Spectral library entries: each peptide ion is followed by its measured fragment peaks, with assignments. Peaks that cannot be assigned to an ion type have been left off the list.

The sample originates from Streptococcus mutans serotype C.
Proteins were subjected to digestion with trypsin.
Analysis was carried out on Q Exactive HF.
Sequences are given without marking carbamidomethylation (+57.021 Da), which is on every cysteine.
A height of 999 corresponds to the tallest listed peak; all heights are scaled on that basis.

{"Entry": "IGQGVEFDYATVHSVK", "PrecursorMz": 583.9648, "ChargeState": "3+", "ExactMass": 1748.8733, "x": [129.102,130.086,136.075,147.113,157.097,171.112,186.087,201.123,225.097,229.118,243.108,263.102,286.139,324.165,333.212,342.177,452.260,470.270,569.339,670.387,723.413,741.424,904.486,1019.512,1166.580,1295.622], "intensity": [654,197,999,315,340,268,503,218,182,201,411,143,221,147,342,138,125,723,359,661,130,756,471,553,447,288], "ann": ["y1-H2O","y1-NH3","imm(Y)","y1","int GV","b2","int GQ","int TV","int HS","int VE","int GQG","int FD","int GVE","int VHS","y3","int GQGV","y4-H2O","y4","y5","y6","y7-H2O","y7","y8","y9","y10","y11"]}
Confidence: 0.99

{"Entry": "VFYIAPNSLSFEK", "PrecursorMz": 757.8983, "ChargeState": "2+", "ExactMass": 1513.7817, "x": [120.081,129.102,136.076,219.149,247.144,410.207,424.226,510.256,710.372,921.467,992.505,1105.589,1268.649], "intensity": [728,122,798,652,904,420,123,259,144,999,713,241,195], "ann": ["imm(F)","y1-H2O","imm(Y)","a2","b2","b3","int FYI","y4","y6","y8","y9","y10","y11"]}
Confidence: 0.99